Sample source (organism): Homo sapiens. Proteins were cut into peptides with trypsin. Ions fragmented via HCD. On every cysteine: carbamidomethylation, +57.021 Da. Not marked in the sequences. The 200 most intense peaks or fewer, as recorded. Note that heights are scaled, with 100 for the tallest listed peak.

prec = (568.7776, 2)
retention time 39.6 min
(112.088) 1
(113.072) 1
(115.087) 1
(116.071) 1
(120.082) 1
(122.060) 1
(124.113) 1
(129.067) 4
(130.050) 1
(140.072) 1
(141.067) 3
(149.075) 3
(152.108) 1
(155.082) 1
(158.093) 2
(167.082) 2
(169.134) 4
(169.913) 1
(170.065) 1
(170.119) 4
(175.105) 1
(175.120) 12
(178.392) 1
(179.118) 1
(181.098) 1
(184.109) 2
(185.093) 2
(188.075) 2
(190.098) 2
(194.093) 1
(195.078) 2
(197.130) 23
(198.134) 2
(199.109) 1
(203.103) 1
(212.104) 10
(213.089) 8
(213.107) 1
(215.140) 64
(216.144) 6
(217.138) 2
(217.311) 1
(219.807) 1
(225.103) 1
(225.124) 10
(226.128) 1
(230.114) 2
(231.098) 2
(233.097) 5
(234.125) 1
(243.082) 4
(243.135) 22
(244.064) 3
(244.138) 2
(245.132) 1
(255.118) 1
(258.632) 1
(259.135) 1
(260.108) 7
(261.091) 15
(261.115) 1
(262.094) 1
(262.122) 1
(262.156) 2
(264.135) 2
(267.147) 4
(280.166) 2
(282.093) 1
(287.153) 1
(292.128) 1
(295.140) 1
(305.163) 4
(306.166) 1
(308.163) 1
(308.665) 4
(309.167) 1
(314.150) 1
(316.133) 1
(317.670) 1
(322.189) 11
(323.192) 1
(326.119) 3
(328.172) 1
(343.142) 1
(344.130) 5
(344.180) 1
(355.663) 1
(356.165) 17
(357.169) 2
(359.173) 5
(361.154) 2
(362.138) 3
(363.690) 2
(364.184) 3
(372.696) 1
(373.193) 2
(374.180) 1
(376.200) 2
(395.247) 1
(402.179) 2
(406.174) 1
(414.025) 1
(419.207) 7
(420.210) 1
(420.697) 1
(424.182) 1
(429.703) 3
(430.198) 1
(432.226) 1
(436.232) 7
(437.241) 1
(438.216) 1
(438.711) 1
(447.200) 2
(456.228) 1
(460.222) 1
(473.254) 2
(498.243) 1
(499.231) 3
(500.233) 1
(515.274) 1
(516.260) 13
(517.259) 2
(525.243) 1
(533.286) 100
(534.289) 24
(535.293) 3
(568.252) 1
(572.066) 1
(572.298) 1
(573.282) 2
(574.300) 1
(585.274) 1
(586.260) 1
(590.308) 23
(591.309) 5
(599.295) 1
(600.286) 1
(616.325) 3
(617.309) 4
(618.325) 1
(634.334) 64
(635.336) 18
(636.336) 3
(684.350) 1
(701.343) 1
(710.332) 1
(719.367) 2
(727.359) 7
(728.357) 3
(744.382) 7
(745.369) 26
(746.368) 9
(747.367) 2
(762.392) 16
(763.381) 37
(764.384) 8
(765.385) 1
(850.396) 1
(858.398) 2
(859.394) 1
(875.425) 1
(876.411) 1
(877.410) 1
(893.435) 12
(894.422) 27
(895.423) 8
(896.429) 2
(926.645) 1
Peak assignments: y1 (175.120), y2 (322.189), y3 (436.232), y4 (533.286), y4²⁺ (267.147), y5 (634.334), y5²⁺ (317.670), y6 (763.381), y7 (894.422), b2 (243.135), b3 (374.180), y1-NH3 (158.093), y2-NH3 (305.163), y3-NH3 (419.207), y4-H2O (515.274), y4-NH3 (516.260), y4-NH3²⁺ (258.632), y5-H2O (616.325), y5-NH3 (617.309), y5-H2O²⁺ (308.665), y6-H2O (745.369), y7-H2O (876.411), y7-H2O²⁺ (438.711), b2-H2O (225.124), b3-H2O (356.165), b5-H2O (586.260), a2 (215.140), int TP-H2O (181.098), int PN-CO (184.109), int TP (199.109), int Q[Deamidated]T-CO (203.103), int PN (212.104), int Q[Deamidated]T-H2O (213.089), int LM-CO (217.138), int Q[Deamidated]T (231.098), int MQ[Deamidated]-CO (233.097), int NF-CO (234.125), int LM (245.132), int MQ[Deamidated] (261.091), int NF (262.122), int MQ[Deamidated]T-H2O (344.130), int PNF (359.173), int MQ[Deamidated]T (362.138), int TPNF (460.222), Imm-R-NH3 (112.088), Imm-F (120.082), int PN 13C (213.107), a2 13C (216.144), b2-H2O 13C (226.128), b2 13C (244.138), y4-NH3²⁺ 13C (259.135), int MQ[Deamidated] 13C (262.094), y2-NH3 13C (306.166), y5-H2O²⁺ 13C (309.167), y2 13C (323.192), b3-H2O 13C (357.169), y3-NH3 13C (420.210), y4-NH3 13C (517.259), y4 13C (534.289), y4 13C2 (535.293), y5 13C (635.336), y5 13C2 (636.336), y6-H2O 13C (746.368), y6-H2O 13C2 (747.367), y6 13C (764.384), y6 13C2 (765.385), y7-H2O 13C (877.410), y7 13C (895.423), y7 13C2 (896.429)
Sequence: ELMQ[Deamidated]TPNFR 95%
Modified residues: deamidation on Q4; Calculated mass: 1135.5332 Da; Precursor mass error: +6.6 ppm; Intensity explained: 74%; Protein: Glycerol-3-phosphate dehydrogenase [NAD(+)], cytoplasmic (GPD1, P21695); Protein positions: 179-187; Stretches of unproven order: E1-L2